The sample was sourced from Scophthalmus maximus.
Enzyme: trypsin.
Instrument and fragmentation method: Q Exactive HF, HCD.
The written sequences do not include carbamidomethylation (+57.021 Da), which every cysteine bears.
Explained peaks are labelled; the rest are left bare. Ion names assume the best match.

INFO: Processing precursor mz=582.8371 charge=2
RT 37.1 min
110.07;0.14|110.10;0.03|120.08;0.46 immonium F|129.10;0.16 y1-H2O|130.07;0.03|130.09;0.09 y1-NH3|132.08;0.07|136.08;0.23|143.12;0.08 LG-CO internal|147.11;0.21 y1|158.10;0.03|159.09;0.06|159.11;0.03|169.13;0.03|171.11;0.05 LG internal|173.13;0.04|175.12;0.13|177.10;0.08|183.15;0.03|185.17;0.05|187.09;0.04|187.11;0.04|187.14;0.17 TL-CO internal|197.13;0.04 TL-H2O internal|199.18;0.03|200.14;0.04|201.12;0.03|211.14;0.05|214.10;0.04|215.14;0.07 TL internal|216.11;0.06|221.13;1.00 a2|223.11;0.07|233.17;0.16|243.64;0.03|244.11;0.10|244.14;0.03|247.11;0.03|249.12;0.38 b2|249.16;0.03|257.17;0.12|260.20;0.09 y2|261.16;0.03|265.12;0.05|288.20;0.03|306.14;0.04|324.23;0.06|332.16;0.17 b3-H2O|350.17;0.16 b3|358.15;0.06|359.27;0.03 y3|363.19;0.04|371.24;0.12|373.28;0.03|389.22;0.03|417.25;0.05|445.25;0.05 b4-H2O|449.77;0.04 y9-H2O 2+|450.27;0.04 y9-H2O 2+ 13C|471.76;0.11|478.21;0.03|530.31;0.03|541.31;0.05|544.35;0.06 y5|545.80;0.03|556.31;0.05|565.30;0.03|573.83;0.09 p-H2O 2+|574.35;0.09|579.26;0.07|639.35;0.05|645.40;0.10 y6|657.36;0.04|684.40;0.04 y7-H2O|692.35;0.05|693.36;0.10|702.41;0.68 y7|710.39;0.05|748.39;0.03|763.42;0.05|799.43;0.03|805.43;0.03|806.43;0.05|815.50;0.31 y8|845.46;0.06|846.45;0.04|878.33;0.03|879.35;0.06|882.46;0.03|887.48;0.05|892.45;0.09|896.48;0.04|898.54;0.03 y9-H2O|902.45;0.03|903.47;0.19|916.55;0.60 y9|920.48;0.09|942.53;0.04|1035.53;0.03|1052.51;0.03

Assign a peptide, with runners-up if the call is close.
TFTLGTGQVIK (prob. 99%)